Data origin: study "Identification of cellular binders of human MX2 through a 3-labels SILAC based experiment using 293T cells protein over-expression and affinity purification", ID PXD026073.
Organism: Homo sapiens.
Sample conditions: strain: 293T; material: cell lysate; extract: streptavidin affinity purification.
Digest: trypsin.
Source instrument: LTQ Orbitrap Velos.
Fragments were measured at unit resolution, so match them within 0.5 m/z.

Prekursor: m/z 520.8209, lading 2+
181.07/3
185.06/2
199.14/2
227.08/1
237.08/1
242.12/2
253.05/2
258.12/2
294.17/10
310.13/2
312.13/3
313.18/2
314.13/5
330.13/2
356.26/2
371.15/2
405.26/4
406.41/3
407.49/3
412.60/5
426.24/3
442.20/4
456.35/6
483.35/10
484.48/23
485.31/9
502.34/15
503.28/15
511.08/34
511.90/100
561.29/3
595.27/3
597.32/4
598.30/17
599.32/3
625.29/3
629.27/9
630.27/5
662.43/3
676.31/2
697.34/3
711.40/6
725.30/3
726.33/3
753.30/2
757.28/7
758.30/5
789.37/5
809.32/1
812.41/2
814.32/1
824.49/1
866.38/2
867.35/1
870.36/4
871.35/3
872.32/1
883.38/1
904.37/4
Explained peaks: y1 (181.07) | b3-H2O (312.13) | b3 (330.13) | y3 (426.24) | y8++ (456.35) | y4 (483.35) | prec-H2O++ (511.90) | b6-H2O (597.32) | y5 (598.30) | y5 isotope (599.32) | y6 (711.40)
Rank 1: ESLIDGIK(+4)R(+6)
Posterior probability: 50%
Alternative assignments: ESILDGLK(+4)R(+6) - 50%
The sequence fits with Ile and with Leu.
Precursor neutral mass: 1039.627 Da